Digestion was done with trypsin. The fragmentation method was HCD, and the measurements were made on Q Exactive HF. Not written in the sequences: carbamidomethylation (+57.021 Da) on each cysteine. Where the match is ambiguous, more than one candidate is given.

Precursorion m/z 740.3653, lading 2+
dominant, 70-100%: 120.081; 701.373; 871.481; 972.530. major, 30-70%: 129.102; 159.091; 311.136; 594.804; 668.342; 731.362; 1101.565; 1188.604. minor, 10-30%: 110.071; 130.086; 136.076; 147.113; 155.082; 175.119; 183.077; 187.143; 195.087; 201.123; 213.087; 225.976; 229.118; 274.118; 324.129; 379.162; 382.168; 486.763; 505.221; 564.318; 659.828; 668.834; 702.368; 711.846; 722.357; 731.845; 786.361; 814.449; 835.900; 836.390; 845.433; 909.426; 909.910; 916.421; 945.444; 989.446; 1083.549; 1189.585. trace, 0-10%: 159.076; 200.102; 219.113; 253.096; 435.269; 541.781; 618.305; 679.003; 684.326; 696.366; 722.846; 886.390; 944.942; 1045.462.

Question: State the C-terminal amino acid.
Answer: R, that is, arginine.

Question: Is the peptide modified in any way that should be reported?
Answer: No modification to report.

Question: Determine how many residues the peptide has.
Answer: It has 13 residues.

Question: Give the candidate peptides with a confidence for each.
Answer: GSFSETGIHEFLR
Posterior probability: 0.99
Runners-up: -

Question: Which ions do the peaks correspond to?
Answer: immonium H 110.071; immonium F 120.081; int TG 159.076; y(1) 175.119; b(3)-H2O 274.118; b(4) 379.162; y(3) 435.269; y(8)^2 486.763; y(4) 564.318; y(10)^2 594.804; y(11)-NH3^2 659.828; y(11)^2 668.342; y(5) 701.373; y(12)^2 711.846; precursor-H2O^2 731.362; precursor-NH3^2 731.845; y(6) 814.449; y(7) 871.481; b(9) 916.421; y(8) 972.530; b(10) 1045.462; y(9)-H2O 1083.549; y(9) 1101.565; y(10) 1188.604

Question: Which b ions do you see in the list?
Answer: b4, b9 and b10.

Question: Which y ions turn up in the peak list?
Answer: y1, y3, y4, y5, y6, y7, y8, y9, y10, y11 and y12.

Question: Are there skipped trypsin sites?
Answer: No missed sites.